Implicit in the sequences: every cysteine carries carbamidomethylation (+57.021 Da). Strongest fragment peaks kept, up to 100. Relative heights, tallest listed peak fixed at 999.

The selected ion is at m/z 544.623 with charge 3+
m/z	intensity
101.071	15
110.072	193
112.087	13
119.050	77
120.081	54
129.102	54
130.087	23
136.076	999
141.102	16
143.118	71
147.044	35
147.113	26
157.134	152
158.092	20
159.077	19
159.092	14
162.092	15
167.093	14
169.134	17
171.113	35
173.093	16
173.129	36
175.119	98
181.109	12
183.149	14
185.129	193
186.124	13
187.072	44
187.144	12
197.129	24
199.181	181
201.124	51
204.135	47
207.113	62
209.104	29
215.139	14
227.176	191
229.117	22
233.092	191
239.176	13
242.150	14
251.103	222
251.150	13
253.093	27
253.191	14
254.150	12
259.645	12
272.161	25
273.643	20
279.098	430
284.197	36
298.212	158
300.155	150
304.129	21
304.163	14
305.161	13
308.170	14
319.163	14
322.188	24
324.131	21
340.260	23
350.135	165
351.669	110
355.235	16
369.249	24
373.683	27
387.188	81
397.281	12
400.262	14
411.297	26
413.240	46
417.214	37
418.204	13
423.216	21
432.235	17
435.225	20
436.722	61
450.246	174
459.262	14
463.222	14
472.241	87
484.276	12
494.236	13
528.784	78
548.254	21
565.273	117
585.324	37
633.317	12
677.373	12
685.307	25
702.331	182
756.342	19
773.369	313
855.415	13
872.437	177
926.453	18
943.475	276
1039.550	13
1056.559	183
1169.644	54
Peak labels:
  175.12 y1
  322.19 y2
  450.25 y3
  565.27 y4
  702.33 y5
  351.67 y5(2+)
  773.37 y6
  387.19 y6(2+)
  872.44 y7
  436.72 y7(2+)
  943.48 y8
  472.24 y8(2+)
  1056.56 y9
  528.78 y9(2+)
  1169.64 y10
  585.32 y10(2+)
  279.10 b2
  350.14 b3
  463.22 b4
  158.09 y1-17
  305.16 y2-17
  432.24 y3-18
  685.31 y5-17
  756.34 y6-17
  855.42 y7-17
  926.45 y8-17
  251.10 a2
  435.23 a4
  143.12 int(AV-28)
  157.13 int(AI-28)
  159.08 int(DA-28)
  171.11 int(AV)
  181.11 int(AH-28)
  185.13 int(AI)
  187.07 int(DA)
  199.18 int(II-28)
  209.10 int(AH)
  227.18 int(II)
  242.15 int(AVA)
  253.09 int(HD)
  284.20 int(LAV)
  298.21 int(AII)
  300.16 int(DAI)
  308.17 int(VAH)
  324.13 int(AHD)
  340.26 int(IIL)
  355.24 int(LAVA)
  397.28 int(ILAV)
  411.30 int(AIIL)
  413.24 int(DAII)
  101.07 imm(Q)
  110.07 imm(H)
  112.09 imm(R-17)
  120.08 imm(F)
  136.08 imm(Y)
Candidates, best first:
  YDAIILAVAHDQFR	0.99
Molecular formula: C75H114N20O21; Calculated mass: 1630.8467 Da; Backbone bonds with an ion: 12 of 13

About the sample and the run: The sample under study is from Methylomonas sp. Conditions of this sample: strain: DH-1; material: cells; medium: nitrate mineral salts medium with 20% methane. Peptides were produced with trypsin as the protease. The instrument in this experiment was Q Exactive Plus; ions were fragmented by HCD.